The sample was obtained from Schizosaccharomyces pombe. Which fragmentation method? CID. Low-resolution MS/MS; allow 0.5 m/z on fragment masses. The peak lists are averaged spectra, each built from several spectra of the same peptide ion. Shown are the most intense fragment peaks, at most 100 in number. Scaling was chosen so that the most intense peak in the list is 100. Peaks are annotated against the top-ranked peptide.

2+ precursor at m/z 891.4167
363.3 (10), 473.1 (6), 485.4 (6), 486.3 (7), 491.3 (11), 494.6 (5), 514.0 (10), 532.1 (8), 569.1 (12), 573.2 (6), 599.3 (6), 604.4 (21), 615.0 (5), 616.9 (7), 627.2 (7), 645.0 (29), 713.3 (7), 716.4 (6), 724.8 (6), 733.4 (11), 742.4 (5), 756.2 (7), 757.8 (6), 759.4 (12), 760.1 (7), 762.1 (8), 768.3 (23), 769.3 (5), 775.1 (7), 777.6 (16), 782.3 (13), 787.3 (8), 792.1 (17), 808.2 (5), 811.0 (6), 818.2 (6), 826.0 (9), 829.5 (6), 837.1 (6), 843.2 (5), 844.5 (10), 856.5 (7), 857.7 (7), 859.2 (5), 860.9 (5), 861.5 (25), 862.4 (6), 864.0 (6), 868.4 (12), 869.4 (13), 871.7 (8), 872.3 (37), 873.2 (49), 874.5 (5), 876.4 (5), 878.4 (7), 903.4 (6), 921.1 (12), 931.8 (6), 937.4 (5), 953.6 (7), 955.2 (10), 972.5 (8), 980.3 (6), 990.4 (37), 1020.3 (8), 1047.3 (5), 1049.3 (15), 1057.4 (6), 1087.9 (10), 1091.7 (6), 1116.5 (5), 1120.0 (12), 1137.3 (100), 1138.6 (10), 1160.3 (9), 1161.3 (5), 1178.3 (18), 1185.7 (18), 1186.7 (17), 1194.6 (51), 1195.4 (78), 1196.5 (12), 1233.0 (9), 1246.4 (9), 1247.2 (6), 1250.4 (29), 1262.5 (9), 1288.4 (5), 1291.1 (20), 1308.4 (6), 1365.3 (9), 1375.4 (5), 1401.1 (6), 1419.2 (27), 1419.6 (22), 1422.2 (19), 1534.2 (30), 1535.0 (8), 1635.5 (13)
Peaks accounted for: 733.4 (y6) | 990.4 (y8) | 1137.3 (y9) | 569.1 (y9^2) | 1250.4 (y10) | 1365.3 (y11) | 768.3 (y13^2) | 826.0 (y14^2) | 532.1 (b5) | 645.0 (b6) | 792.1 (b7) | 921.1 (b8) | 1049.3 (b9) | 1178.3 (b10) | 1419.2 (b12) | 1534.2 (b13) | 1635.5 (b14) | 473.1 (y4-18) | 843.2 (y7-18) | 759.4 (y13-18^2) | 514.0 (b5-18) | 627.2 (b6-18) | 1160.3 (b10-18) | 1535.0 (b13 M+1)
Match: MDLGDIFEQELQDTK (confidence 0.99)
Modifications: none
Formula: C76H120N18O29S
Calculated monoisotopic mass: 1780.8189 Da
Share of listed intensity explained: 36%
Cleavages seen: 12 of 14
Organism: Schizosaccharomyces pombe
Residues the ladder does not order: L3-G4, L11-Q12